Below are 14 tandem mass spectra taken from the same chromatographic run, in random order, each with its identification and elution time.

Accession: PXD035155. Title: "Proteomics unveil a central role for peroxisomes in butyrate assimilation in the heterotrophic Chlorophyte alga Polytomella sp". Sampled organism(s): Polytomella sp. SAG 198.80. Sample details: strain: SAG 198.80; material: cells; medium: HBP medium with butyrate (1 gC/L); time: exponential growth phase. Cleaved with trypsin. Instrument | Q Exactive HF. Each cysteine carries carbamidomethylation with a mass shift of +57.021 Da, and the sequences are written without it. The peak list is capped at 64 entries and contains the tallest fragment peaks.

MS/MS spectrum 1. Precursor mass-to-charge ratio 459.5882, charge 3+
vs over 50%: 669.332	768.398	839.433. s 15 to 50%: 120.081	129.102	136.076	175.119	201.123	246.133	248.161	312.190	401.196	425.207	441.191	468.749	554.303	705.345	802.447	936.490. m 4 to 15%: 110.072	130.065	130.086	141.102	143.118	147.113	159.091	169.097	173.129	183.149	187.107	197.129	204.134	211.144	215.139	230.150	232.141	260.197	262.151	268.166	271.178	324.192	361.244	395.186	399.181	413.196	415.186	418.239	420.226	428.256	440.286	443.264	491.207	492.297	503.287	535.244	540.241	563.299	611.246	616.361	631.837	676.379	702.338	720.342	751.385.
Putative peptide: EIVVPAVDEIHR
Probability correct: 99%
Close rivals: n/a
Fragment ions: {"imm H": 110.072, "int. PA-CO": 141.102, "int. PA": 169.097, "y1": 175.119, "int. VP": 197.129, "a2": 215.139, "int. VPA": 268.166, "b3-H2O": 324.192, "int. AVDE": 415.186, "y7++": 420.226, "y8++": 468.749, "y4": 554.303, "y5": 669.332, "y6": 768.398, "y7": 839.433, "y8": 936.490}
Eluted at 25.2 min

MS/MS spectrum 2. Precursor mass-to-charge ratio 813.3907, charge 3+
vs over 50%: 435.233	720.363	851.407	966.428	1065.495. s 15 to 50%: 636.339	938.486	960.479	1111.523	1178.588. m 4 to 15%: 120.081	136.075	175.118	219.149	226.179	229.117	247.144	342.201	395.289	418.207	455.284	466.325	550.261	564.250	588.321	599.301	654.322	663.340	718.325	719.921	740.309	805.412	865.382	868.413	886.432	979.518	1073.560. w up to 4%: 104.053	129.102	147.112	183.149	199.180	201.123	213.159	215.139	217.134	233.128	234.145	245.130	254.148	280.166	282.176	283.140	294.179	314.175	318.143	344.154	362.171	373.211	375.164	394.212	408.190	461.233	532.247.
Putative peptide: VFFPYTMAATMLVDMGIDPYR
Probability correct: 99%
Close rivals: n/a
Fragment ions: {"imm M": 104.053, "imm F": 120.081, "imm Y": 136.075, "y1": 175.118, "int. ID-CO": 201.123, "int. LV": 213.159, "int. FP-CO": 217.134, "a2": 219.149, "int. ID": 229.117, "int. FP": 245.130, "b2": 247.144, "int. PYT": 362.171, "b3": 394.212, "int. FPY": 408.190, "y3-NH3": 418.207, "y3": 435.233, "y4-H2O": 532.247, "y4": 550.261, "int. PYTMA": 564.250, "b5": 654.322, "y5": 663.340, "y6": 720.363, "y7": 851.407, "b7-H2O": 868.413, "b7": 886.432, "y8": 966.428, "y9": 1065.495, "b10-H2O": 1111.523, "y10": 1178.588}
Eluted at 68.3 min

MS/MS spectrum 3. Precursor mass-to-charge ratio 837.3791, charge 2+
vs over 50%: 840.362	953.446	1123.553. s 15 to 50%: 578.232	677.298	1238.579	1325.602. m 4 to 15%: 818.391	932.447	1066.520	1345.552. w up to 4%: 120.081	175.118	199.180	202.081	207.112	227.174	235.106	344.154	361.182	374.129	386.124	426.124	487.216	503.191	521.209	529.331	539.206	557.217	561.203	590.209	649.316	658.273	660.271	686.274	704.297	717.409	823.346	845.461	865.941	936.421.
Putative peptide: FSNSDGIIYVGCGER
Probability correct: 99%
Close rivals: n/a
Fragment ions: {"imm F": 120.081, "y1": 175.118, "int. II-CO": 199.180, "int. SN": 202.081, "a2": 207.112, "int. II": 227.174, "b2": 235.106, "y3-NH3": 344.154, "y3": 361.182, "int. NSDG": 374.129, "y4": 521.209, "y5-NH3": 561.203, "y5": 578.232, "b6-H2O": 590.209, "y6-NH3": 660.271, "y6": 677.298, "y7-NH3": 823.346, "y7": 840.362, "y8-NH3": 936.421, "y8": 953.446, "y9": 1066.520, "y10": 1123.553, "y11": 1238.579, "y12": 1325.602}
Eluted at 26.3 min

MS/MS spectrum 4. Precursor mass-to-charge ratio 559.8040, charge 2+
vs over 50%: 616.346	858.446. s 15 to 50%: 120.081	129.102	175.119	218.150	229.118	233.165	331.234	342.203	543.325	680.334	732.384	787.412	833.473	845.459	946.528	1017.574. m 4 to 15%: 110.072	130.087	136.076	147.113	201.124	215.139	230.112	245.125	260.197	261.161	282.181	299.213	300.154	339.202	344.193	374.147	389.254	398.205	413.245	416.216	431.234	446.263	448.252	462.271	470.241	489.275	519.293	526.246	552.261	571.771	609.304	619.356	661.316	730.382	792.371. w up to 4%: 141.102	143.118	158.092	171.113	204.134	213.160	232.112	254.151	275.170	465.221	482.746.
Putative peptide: FLAGNPGPFAK
Probability correct: 99%
Close rivals: n/a
Fragment ions: {"imm F": 120.081, "y1-H2O": 129.102, "y1-NH3": 130.087, "y1": 147.113, "y2-NH3": 201.124, "y2": 218.150, "a2": 233.165, "b2": 261.161, "y4": 462.271, "int. PGPFA": 470.241, "y5": 519.293, "y6": 616.346, "y7": 730.382, "y8": 787.412, "y9": 858.446}
Eluted at 24.3 min

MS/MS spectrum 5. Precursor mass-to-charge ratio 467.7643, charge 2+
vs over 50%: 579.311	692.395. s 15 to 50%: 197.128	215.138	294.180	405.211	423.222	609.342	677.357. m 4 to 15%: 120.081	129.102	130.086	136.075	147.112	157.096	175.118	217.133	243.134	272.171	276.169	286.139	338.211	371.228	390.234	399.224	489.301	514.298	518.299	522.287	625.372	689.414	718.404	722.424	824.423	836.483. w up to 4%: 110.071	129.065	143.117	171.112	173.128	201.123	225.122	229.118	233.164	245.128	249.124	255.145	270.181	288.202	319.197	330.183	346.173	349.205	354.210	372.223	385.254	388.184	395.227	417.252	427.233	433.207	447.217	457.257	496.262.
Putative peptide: EILGVEFK
Probability correct: 99%
Close rivals: n/a
Fragment ions: {"imm F": 120.081, "y1-H2O": 129.102, "y1-NH3": 130.086, "int. LG-CO": 143.117, "y1": 147.112, "int. GV": 157.096, "int. LG": 171.112, "int. VE-CO": 201.123, "a2": 215.138, "b2-H2O": 225.122, "int. VE": 229.118, "b2": 243.134, "int. LGV": 270.181, "y2-H2O": 276.169, "int. GVE": 286.139, "y2": 294.180, "b4-H2O": 395.227, "int. LGVE": 399.224, "y3-H2O": 405.211, "y3": 423.222, "int. GVEF": 433.207, "y4": 522.287, "y5": 579.311, "y6": 692.395}
Eluted at 31.3 min

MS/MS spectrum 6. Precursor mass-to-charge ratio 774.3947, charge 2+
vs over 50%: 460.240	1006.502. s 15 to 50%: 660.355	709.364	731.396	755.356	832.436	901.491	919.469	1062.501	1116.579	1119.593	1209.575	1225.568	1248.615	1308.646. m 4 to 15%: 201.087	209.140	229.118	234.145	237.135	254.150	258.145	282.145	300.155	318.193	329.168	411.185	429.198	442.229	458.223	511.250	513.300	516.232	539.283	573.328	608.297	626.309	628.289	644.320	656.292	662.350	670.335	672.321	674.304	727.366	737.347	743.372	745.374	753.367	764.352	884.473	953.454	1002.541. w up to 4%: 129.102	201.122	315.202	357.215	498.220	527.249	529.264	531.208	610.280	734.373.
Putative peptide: EAVEISSTASLPESK
Probability correct: 99%
Close rivals: n/a
Fragment ions: {"y1-H2O": 129.102, "b2": 201.087, "int. IS": 201.122, "int. VE": 229.118, "y2": 234.145, "b3-H2O": 282.145, "b3": 300.155, "b4-H2O": 411.185, "b4": 429.198, "y4-H2O": 442.229, "y4": 460.240, "y5": 573.328, "y6": 660.355, "y7": 731.396, "y8": 832.436, "y9": 919.469, "y10": 1006.502, "y11": 1119.593, "y12": 1248.615}
Eluted at 19.3 min

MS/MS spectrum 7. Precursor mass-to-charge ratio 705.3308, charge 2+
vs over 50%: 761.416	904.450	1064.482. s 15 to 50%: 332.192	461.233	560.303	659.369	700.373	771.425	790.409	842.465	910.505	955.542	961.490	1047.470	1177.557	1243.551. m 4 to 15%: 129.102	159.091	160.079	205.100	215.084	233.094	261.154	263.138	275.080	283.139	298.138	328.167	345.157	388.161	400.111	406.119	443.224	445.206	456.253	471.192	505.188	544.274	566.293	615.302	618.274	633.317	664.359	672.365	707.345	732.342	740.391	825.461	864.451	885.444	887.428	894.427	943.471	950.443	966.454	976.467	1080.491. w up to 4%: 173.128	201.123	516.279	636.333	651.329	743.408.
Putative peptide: MTICNMVVEAGGK
Probability correct: 99%
Close rivals: n/a
Fragment ions: {"y1-H2O": 129.102, "a2": 205.100, "b2-H2O": 215.084, "b2": 233.094, "y3": 261.154, "int. CN": 275.080, "b3-H2O": 328.167, "y4": 332.192, "int. NMV": 345.157, "int. ICN": 388.161, "int. CNM": 406.119, "y5-H2O": 443.224, "y5": 461.233, "int. CNMV": 505.188, "y6": 560.303, "y7": 659.369, "y8": 790.409, "y9-NH3": 887.428, "y9": 904.450, "y10": 1064.482, "y11": 1177.557}
Eluted at 30.2 min

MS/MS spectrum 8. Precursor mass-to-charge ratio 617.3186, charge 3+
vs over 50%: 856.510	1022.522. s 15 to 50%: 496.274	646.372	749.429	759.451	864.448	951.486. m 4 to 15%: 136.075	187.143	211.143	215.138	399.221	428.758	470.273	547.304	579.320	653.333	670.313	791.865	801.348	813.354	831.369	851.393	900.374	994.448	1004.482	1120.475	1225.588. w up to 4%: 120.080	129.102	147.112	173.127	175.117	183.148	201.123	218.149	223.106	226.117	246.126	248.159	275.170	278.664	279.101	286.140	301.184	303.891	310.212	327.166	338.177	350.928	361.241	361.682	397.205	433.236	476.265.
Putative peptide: NKGGLGGCSYPLVADITK
Probability correct: 99%
Close rivals: n/a
Fragment ions: {"y1-H2O": 129.102, "imm Y": 136.075, "y1": 147.112, "b2-NH3": 226.117, "y2": 248.159, "int. VAD": 286.140, "int. PLV": 310.212, "y3": 361.241, "int. LVAD": 399.221, "y8++": 428.758, "b5": 470.273, "y4": 476.265, "int. PLVAD": 496.274, "y5": 547.304, "y6": 646.372, "y12-H2O++": 653.333, "y7": 759.451, "b9-H2O": 813.354, "b9": 831.369, "y8": 856.510, "b10": 994.448}
Eluted at 30.6 min

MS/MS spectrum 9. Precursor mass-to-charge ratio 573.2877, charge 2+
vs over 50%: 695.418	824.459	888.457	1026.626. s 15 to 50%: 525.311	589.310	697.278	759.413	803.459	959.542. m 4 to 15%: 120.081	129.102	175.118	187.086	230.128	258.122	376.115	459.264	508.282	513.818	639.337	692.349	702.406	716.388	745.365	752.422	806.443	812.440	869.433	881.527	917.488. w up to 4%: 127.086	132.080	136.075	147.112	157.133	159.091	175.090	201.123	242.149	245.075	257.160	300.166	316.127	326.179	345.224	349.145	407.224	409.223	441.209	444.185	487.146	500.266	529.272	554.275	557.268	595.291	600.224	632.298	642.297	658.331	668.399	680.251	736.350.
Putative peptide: AWEGLPM[Oxidation]AVR
Probability correct: 90%
Close rivals: n/a
Fragment ions: {"imm W": 159.091, "y1": 175.118, "a2": 230.128, "y2-NH3": 257.160, "b2": 258.122, "y3": 345.224, "b4": 444.185, "y5-CH4SO": 525.311, "a5": 529.272, "b5": 557.268, "y5": 589.310, "y7-CH4SO": 695.418, "y7": 759.413, "y8-CH4SO": 824.459, "y8": 888.457}
Eluted at 26.5 min

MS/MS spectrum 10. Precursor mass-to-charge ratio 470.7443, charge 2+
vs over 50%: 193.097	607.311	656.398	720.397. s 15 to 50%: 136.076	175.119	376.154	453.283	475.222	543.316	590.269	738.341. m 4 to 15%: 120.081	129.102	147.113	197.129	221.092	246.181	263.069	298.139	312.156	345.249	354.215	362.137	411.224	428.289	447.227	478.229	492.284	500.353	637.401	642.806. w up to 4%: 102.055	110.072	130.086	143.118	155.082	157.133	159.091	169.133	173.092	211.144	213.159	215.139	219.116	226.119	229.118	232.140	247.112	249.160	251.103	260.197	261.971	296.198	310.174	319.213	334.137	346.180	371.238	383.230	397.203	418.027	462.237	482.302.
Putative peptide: GYLDM[Oxidation]VVK
Probability correct: 99%
Close rivals: n/a
Fragment ions: {"y1-H2O": 129.102, "y1-NH3": 130.086, "imm Y": 136.076, "y1": 147.113, "a2": 193.097, "b2": 221.092, "y2": 246.181, "y3": 345.249, "int. M[Oxidation]VV": 346.180, "int. DM[Oxidation]V": 362.137, "int. LDM[Oxidation]": 376.154, "y4-CH4SO": 428.289, "int. LDM[Oxidation]V": 475.222, "y4": 492.284, "y5-CH4SO": 543.316, "y5": 607.311, "y6-CH4SO": 656.398, "y6": 720.397}
Eluted at 21.7 min

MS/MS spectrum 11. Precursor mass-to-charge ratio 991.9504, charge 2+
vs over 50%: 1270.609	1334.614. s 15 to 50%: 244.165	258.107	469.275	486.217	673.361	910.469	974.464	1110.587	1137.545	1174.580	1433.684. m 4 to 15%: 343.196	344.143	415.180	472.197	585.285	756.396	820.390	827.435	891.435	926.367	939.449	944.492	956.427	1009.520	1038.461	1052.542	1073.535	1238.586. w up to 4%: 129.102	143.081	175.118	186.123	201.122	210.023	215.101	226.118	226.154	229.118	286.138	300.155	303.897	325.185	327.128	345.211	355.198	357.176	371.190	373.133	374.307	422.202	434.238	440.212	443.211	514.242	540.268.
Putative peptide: AADLDVCTVM[Oxidation]AM[Oxidation]GFPQPK
Probability correct: 99%
Close rivals: n/a
Fragment ions: {"y1-H2O": 129.102, "b2": 143.081, "y2-H2O": 226.154, "y2": 244.165, "b3": 258.107, "int. ADL": 300.155, "a4": 343.196, "int. DLD": 344.143, "y3-NH3": 355.198, "b4": 371.190, "int. ADLD": 415.180, "int. DLDV": 443.211, "y4": 469.275, "b5": 486.217, "b6": 585.285, "y6": 673.361, "y7-CH4SO": 756.396, "y7": 820.390, "y8-CH4SO": 827.435, "y8": 891.435, "y17++": 956.427, "y9": 1038.461, "y10-CH4SO": 1073.535, "y10": 1137.545, "y11-CH4SO": 1174.580, "y11": 1238.586, "y12-CH4SO": 1334.614, "y13-CH4SO": 1433.684}
Eluted at 29.5 min

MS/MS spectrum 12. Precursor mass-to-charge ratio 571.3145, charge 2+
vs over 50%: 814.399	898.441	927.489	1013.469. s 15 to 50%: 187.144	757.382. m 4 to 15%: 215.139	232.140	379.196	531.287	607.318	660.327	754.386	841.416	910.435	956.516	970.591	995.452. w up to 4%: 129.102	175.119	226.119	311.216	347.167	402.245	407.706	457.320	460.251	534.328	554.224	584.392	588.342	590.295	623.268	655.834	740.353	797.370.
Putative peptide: TILGPEENIR
Probability correct: 99%
Close rivals: n/a
Fragment ions: {"y1": 175.119, "a2": 187.144, "b2": 215.139, "y6++": 379.196, "y3": 402.245, "y7++": 407.706, "y4": 531.287, "y5": 660.327, "y6-NH3": 740.353, "y6": 757.382, "y7-NH3": 797.370, "y7": 814.399, "y8": 927.489}
Eluted at 19.5 min

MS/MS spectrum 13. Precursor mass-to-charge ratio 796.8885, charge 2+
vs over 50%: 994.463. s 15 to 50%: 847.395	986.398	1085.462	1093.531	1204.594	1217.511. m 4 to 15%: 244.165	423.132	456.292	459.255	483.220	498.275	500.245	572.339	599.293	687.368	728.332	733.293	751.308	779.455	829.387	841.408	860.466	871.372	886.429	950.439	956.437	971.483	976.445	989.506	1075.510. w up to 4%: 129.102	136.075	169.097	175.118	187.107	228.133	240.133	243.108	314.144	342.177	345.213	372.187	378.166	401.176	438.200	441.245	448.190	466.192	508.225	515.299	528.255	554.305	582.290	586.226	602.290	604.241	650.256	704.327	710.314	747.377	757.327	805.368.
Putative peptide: VSANQVFCDINTPK
Probability correct: 99%
Close rivals: n/a
Fragment ions: {"y1-H2O": 129.102, "b2-H2O": 169.097, "b2": 187.107, "b3-H2O": 240.133, "int. NQ": 243.108, "y2": 244.165, "int. ANQ": 314.144, "int. NQV": 342.177, "y3": 345.213, "b4": 372.187, "int. SANQ": 401.176, "int. FCD": 423.132, "y4-H2O": 441.245, "y4": 459.255, "b5-NH3": 483.220, "b5": 500.245, "y5": 572.339, "b6-NH3": 582.290, "y10-H2O++": 602.290, "y6": 687.368, "y7-H2O": 829.387, "y7": 847.395, "y8-H2O": 976.445, "y8": 994.463, "y9": 1093.531}
Another precursor seems to contribute: GVAFMVDNCSYTAR (2+, m/z 795.85): y1 175.118, b3 228.133, y6 757.327, y7 871.372, y8 986.398, y9 1085.462
Eluted at 28.3 min

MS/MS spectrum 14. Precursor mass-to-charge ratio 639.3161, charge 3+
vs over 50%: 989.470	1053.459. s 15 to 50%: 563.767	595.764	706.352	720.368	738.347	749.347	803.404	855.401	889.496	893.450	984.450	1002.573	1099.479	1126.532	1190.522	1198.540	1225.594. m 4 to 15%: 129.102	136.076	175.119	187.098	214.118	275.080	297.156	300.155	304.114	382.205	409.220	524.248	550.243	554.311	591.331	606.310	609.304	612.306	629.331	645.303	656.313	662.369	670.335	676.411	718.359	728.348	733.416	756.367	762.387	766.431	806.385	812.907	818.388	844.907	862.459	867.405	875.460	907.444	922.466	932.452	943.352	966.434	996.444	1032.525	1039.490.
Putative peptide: AGVNVSVVHGEM[Oxidation]PVDAYR
Probability correct: 99%
Close rivals: n/a
Fragment ions: {"imm Y": 136.076, "y1": 175.119, "y3": 409.220, "y4": 524.248, "y10-CH4SO++": 563.767, "y10++": 595.764, "y11++": 645.303, "y13-CH4SO++": 706.352, "y6": 720.368, "y13++": 738.347, "y7-CH4SO": 803.404, "y15-CH4SO++": 812.907, "y15++": 844.907, "y7": 867.405, "y8-CH4SO": 932.452, "y9-CH4SO": 989.470, "y8": 996.444, "b11-NH3": 1032.525, "y9": 1053.459, "y10-CH4SO": 1126.532, "y10": 1190.522, "y11-CH4SO": 1225.594}
Eluted at 19.0 min